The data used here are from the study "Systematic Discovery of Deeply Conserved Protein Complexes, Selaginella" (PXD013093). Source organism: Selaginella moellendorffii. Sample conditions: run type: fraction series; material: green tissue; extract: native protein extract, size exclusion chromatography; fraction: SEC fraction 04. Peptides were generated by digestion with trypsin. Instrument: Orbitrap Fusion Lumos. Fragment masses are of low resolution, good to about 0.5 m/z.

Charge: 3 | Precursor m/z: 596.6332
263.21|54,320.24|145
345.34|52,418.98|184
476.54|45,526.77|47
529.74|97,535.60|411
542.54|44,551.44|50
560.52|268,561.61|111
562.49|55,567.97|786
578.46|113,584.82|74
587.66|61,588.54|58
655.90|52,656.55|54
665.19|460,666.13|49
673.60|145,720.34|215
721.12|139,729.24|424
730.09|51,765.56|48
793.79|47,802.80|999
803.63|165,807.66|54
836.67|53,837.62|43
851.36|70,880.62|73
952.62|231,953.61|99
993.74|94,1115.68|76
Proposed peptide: SPFQEFTDYLSKPTK (very strong)
Mods: none
Error: +0.0 ppm
Matched intensity: 74%
Bonds covered: 9 of 14
Taxon: Selaginella moellendorffii
What each peak is: 345.34 is y3; 418.98 is y7++; 476.54 is y8++; 535.60 is y13+++; 542.54 is y5-H2O; 560.52 is y5; 561.61 is y5 isotope; 567.97 is y14+++; 665.19 is y11++; 673.60 is y6; 720.34 is y12-H2O++ or y12-NH3++; 729.24 is y12++; 802.80 is y13++; 836.67 is y7; 851.36 is y14++; 952.62 is b8; 953.61 is b8 isotope; 1115.68 is b9